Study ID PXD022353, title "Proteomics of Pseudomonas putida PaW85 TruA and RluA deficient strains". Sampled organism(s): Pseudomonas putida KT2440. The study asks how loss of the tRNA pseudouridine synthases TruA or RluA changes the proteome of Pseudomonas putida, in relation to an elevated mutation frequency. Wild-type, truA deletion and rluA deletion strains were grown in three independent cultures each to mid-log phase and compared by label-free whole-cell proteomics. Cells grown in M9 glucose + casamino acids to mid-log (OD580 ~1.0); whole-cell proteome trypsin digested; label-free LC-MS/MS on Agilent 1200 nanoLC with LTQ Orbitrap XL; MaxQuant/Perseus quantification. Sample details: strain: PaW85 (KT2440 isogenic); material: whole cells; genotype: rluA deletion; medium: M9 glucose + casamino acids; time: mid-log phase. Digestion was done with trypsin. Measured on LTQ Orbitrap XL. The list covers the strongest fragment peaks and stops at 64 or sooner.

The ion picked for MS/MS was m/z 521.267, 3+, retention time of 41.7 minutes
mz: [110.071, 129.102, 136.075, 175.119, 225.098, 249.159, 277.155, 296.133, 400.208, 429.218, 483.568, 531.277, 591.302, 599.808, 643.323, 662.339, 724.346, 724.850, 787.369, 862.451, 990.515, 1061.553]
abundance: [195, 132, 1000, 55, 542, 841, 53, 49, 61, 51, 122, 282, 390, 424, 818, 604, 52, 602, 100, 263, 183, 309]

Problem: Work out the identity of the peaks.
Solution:
m/z 110.071: immonium H
m/z 129.102: y1-H2O
m/z 136.075: immonium Y
m/z 225.098: int. SH
m/z 249.159: a2
m/z 277.155: b2
m/z 296.133: int. SHA
m/z 400.208: y10^3+
m/z 429.218: y11^3+
m/z 483.568: y12^3+
m/z 531.277: y9^2+
m/z 591.302: y4
m/z 599.808: y10^2+
m/z 643.323: y11^2+
m/z 662.339: y5
m/z 724.850: y12^2+
m/z 787.369: b7
m/z 862.451: y7
m/z 990.515: y8
m/z 1061.553: y9

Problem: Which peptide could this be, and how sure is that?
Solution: IYSHAQSLAQC[+57.0215]RK [firm]